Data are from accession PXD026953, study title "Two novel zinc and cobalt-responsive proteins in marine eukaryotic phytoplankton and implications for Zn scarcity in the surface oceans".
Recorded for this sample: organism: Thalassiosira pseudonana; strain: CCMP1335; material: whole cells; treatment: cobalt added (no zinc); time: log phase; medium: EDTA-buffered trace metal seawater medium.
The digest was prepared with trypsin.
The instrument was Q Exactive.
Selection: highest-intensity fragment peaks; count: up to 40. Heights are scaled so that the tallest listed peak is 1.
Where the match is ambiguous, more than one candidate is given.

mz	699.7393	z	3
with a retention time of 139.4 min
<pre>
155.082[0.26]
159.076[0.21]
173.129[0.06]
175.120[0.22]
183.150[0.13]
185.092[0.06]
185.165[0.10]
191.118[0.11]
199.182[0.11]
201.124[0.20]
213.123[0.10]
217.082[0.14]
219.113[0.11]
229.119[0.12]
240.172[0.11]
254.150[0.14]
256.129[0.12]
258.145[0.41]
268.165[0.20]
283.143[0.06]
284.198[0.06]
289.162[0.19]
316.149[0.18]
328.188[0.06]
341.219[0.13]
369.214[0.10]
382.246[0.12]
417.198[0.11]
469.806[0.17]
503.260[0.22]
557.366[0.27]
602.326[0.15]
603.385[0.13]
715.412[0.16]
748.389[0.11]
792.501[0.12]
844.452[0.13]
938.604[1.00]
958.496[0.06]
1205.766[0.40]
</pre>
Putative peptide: TGVFASEVTPGIPGVKPVTIK
Conf.: 90%
Other candidates: nothing close
Modifications: none
Formula: C97H161N23O28
Mass error: +3.8 ppm
Intensity explained: 52%
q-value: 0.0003
Protein match: Dihydrolipoyl dehydrogenase (CDEB00056_LOCUS9377, A0A7S3Q3G7)
Precursor neutral mass: 2096.196 Da
What each peak is: 557.366 [y5] | 938.604 [y9] | 469.806 [y9^2] | 1205.766 [y12] | 603.385 [y12^2] | 159.076 [b2] | 258.145 [b3] | 254.150 [internal PGV] | 256.129 [internal TPG] | 268.165 [internal PGI] | 316.149 [internal SEV] | 369.214 [internal TPGI] | 382.246 [internal PGVK] | 417.198 [internal SEVT]